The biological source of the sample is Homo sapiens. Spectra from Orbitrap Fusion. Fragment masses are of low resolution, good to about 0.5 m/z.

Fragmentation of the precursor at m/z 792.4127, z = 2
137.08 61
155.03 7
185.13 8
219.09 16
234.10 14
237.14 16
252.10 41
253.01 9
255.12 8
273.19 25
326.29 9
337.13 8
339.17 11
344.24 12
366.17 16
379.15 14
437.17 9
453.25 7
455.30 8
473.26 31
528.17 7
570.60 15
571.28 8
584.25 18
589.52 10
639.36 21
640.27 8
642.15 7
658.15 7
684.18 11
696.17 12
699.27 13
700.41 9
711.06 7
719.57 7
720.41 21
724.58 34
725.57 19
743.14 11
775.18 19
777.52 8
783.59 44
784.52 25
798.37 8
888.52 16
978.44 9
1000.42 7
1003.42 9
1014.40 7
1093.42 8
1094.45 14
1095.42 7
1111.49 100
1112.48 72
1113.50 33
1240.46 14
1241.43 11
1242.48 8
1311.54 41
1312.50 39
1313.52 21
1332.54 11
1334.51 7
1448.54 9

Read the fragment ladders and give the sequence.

The 2+ precursor at m/z 792.4127 corresponds to a neutral mass of 1582.811 Da.

y series read C-terminus first; origin at water plus a proton (19.018):
y? 155.03: +136.01 = a stretch of undetermined residues
y? 252.10: +97.07 = P
y? 339.17: +87.07 = S
y? 453.25: +114.08 = N
y? 584.25: +131.00 = M
y? 699.27: +115.02 = D
y? 798.37: +99.10 = V
y? 1014.40: +216.03 = possibly D + T, or E + S
y? 1111.49: +97.09 = P
y? 1240.46: +128.97 = E
y? 1311.54: +71.08 = A
Subtracting the last y ion from MH+: 272.28 = a stretch of undetermined residues

The b series is read from the N-terminus and starts from a proton (1.007):
b? 273.19: +272.18 = a stretch of undetermined residues
b? 344.24: +71.05 = A
b? 473.26: +129.02 = E
b? 1000.42: +527.16 = a stretch of undetermined residues
b? 1332.54: +332.12 = a stretch of undetermined residues
Final b -> MH+ less water: 233.27 = a stretch of undetermined residues

Combined: (272.18 Da)AEP(216.03 Da)VDMNSP(136.01 Da). These steps give only the mass of each gap.

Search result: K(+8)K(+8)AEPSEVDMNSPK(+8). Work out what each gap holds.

K(+8)K(+8) accounts for the 272.18 gap (calc. 272.218).
SE accounts for the 216.03 gap (calc. 216.075).
K(+8) accounts for the 136.01 gap (calc. 136.109).
Peptide mass: 1582.809 Da (calculated).

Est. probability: 0.99
Explained peaks:
- 137.08: y1-H2O
- 155.03: y1
- 234.10: y2-H2O
- 252.10: y2
- 255.12: b2-H2O
- 273.19: b2
- 326.29: b3-H2O
- 339.17: y3
- 344.24: b3
- 453.25: y4
- 455.30: b4-H2O
- 473.26: b4
- 584.25: y5
- 639.36: b6-H2O
- 699.27: y6
- 724.58: y13++
- 783.59: precursor-H2O++
- 798.37: y7
- 1000.42: b9
- 1014.40: y9
- 1093.42: y10-H2O
- 1094.45: y10-NH3
- 1095.42: y10-NH3 isotope
- 1111.49: y10
- 1112.48: y10 isotope
- 1240.46: y11
- 1241.43: y11 isotope
- 1311.54: y12
- 1312.50: y12 isotope
- 1332.54: b12